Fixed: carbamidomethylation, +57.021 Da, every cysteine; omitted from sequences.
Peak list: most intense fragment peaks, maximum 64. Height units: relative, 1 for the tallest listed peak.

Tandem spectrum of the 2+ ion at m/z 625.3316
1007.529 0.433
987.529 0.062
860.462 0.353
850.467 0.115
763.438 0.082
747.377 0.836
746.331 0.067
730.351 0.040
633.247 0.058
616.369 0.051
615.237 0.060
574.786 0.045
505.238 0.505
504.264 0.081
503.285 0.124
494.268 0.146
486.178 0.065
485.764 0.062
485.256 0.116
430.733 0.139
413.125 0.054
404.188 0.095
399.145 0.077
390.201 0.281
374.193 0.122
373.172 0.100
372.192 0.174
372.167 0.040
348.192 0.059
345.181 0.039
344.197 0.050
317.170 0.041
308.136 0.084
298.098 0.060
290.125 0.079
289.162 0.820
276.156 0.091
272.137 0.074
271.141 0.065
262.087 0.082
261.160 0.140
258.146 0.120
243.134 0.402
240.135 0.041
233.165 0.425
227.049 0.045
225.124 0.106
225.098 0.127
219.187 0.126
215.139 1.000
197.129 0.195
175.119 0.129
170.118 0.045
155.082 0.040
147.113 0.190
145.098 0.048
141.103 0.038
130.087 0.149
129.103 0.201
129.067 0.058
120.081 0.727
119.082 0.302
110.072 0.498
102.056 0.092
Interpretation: EIFIK[GG]TDNR
Confidence: confident, 99%
PTMs: a diglycine remnant of ubiquitin on K5; Intensity explained: 64%; Bonds covered: 7 of 8; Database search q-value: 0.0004; Protein: AMP deaminase 2 (AMPD2, Q01433); Taxon: Homo sapiens; Observed mass: 1248.649 Da; Order taken from the database: E1-I2
Fragment assignments:
mz,ion
102.06,a1
120.08,F immonium
175.12,y1
215.14,a2
225.12,b2-H2O
233.17,int(IF-CO)
243.13,b2
261.16,int(IF)
272.14,y2-NH3
289.16,y2
372.19,b3-H2O
374.19,y5(2+)
390.20,b3
404.19,y3
430.73,y6(2+)
503.29,b4
504.26,y7(2+)
505.24,y4
730.35,y5-NH3
747.38,y5
860.46,y6
1007.53,y7
Likely co-fragmented peptide: TCHSFIINEK, 2+, precursor 624.81. Ions: y1 147.11, b2 262.09, y2 276.16, b3 399.15, b4 486.18, y5 616.37, b5 633.25, b6 746.33, y6 763.44, y7 850.47, y8 987.53

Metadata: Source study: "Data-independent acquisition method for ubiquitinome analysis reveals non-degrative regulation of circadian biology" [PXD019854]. Source organism: Homo sapiens. Lysis in SDC buffer, reduction/alkylation, trypsin/LysC digestion; basic reversed-phase fractionation into 96 fractions concatenated into pools; K-ε-GG antibody diGly enrichment; nanoLC (50 cm C18) on Q Exactive HF-X, DDA Top12 HCD for library. Sample conditions: strain: U2OS; material: cells; treatment: MG132 (proteasome inhibitor); dose: 10 µM; time: 4 h; medium: DMEM with 10% fetal bovine serum; extract: diGly (K-ε-GG) antibody enrichment; fraction: pool P1. Peptides were produced with trypsin as the protease. Peptides were fragmented with HCD.